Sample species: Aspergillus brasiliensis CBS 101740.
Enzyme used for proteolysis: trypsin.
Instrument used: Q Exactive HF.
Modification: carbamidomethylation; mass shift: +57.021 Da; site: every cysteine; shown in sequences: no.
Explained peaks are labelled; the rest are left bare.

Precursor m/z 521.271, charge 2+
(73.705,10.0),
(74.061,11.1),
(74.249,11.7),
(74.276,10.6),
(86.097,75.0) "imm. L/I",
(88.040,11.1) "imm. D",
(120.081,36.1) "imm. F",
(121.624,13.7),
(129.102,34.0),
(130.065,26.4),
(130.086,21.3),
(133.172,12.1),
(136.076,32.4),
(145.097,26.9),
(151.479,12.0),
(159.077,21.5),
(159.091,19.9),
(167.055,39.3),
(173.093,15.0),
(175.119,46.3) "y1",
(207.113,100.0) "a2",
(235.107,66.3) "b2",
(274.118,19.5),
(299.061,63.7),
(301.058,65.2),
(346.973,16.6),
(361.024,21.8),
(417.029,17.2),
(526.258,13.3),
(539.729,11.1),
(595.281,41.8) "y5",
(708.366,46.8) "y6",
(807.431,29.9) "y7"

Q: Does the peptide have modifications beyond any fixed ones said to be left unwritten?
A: Nope.

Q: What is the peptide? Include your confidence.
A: SFVLSFADR [99%]

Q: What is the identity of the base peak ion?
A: The annotation at m/z 207.113 is a2, which stands for the first 2 residues (SF), charge 1+, minus CO.

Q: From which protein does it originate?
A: PCI domain-containing protein (ASPBRDRAFT_194194, A0A1L9UNM1), residues 63 to 71.